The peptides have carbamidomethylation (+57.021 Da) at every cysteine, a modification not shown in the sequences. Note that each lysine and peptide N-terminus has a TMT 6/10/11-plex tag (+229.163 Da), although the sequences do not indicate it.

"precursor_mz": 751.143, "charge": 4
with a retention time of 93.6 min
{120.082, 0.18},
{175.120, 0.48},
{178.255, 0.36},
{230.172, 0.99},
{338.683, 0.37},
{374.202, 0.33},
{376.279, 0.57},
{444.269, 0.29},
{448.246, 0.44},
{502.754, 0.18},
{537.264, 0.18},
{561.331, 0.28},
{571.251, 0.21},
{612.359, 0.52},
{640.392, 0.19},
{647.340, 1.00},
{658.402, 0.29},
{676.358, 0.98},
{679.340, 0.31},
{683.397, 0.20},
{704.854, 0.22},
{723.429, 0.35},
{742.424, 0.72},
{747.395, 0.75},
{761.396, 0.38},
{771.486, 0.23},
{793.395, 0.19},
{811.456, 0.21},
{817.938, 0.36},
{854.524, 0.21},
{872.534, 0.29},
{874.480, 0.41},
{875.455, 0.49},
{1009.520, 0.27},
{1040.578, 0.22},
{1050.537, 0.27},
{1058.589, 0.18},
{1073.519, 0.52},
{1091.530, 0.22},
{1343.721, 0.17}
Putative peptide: AM[+15.9949]LDAQESVIILDSRPDDM[+15.9949]YTK (99%)
Modified residues: oxidation on M2 and oxidation on M19 | Formula: C123[13C]8H215N29[15N]2O44S2 | Share of listed intensity explained: 59% | Cleavages seen: 10 of 21 | Protein's organism: Desulfitobacterium hafniense | Order not shown by the fragments: A1-M2, E7-S8, V9-I11, L12-D13, S14-M19, Y20-T21
Matched peaks: 376.279 -> y_1, 640.392 -> y_3, 679.340 -> y_9^2, 793.395 -> y_11^2, 448.246 -> b_2, 561.331 -> b_3, 676.358 -> b_4, 747.395 -> b_5, 875.455 -> b_6, 1091.530 -> b_8, 723.429 -> y_4-CH4SO, 1050.537 -> y_7-CH4SO, 647.340 -> y_9-CH4SO^2, 761.396 -> y_11-CH4SO^2, 612.359 -> b_4-CH4SO, 683.397 -> b_5-CH4SO, 811.456 -> b_6-CH4SO, 1073.519 -> b_8-H2O, 230.172 -> cleaved tag

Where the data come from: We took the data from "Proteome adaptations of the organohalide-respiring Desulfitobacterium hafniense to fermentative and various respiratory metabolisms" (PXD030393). The sample under study is from Desulfitobacterium hafniense DCB-2. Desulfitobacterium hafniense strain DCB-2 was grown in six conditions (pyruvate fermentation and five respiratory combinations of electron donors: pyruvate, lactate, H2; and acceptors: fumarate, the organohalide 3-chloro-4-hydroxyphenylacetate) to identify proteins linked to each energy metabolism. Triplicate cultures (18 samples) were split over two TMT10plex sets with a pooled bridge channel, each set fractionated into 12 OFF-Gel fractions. Conditions of this sample: strain: DCB-2; material: cells; extract: OFF-Gel peptide fraction; fraction: 01. Digestion enzyme: trypsin. Tandem mass spectra were obtained on Orbitrap Fusion Lumos by means of HCD fragmentation.